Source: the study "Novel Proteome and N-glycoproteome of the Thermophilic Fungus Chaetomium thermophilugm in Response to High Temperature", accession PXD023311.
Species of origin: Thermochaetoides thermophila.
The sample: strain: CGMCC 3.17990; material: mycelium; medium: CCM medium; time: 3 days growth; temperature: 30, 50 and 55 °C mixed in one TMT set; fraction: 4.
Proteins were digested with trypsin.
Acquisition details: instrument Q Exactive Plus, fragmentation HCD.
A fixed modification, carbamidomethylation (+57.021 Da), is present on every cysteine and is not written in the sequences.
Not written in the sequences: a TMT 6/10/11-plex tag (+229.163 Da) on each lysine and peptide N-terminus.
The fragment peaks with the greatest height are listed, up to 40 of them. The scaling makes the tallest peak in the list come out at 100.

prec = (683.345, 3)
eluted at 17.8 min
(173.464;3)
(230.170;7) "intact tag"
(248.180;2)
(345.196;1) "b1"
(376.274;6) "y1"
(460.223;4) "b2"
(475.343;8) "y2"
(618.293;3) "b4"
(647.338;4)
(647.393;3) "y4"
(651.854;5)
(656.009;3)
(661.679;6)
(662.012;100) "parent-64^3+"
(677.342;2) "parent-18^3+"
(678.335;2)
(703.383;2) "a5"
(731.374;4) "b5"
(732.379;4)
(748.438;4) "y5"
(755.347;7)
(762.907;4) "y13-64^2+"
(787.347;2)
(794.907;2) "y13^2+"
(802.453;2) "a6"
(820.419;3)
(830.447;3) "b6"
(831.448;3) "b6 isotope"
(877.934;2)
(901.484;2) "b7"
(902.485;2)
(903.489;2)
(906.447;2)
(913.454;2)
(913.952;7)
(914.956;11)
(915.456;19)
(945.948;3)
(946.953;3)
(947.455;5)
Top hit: DDGTIVAM[+15.9949]TETGDVK with a sodium ion in place of a proton (+21.982 Da); the site is not settled
Match probability: 0.90
Protein match: Putative woronin body protein (CTHT_0014000, G0S1L2)
Protein's organism: Chaetomium thermophilum
Measured neutral mass: 2047.013 Da